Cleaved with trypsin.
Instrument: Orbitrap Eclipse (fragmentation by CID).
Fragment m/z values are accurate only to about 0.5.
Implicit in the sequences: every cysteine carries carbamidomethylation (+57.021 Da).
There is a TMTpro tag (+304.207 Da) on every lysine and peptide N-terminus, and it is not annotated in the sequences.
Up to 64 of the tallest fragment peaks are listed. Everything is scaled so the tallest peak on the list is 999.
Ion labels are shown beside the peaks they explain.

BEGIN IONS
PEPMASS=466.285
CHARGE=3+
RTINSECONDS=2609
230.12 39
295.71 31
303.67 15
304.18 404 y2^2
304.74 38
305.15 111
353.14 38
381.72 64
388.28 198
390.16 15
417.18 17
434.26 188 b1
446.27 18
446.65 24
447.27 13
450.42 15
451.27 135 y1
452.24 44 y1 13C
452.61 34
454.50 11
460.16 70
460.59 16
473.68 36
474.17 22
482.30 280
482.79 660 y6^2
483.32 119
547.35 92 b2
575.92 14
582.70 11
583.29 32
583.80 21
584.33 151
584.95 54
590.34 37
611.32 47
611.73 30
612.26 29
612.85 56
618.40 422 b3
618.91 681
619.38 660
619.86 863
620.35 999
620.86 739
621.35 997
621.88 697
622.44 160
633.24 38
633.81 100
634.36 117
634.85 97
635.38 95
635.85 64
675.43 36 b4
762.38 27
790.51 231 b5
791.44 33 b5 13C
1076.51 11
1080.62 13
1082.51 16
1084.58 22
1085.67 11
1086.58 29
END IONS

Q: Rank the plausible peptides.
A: ELAGDRK (high)

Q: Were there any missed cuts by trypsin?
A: Cleavage did not occur after R6; the total is 1.

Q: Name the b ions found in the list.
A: b1, b2, b3, b4 and b5.

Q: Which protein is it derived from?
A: Amine oxidase (KY5_6313, A0A291QHY4), residues 297 to 303.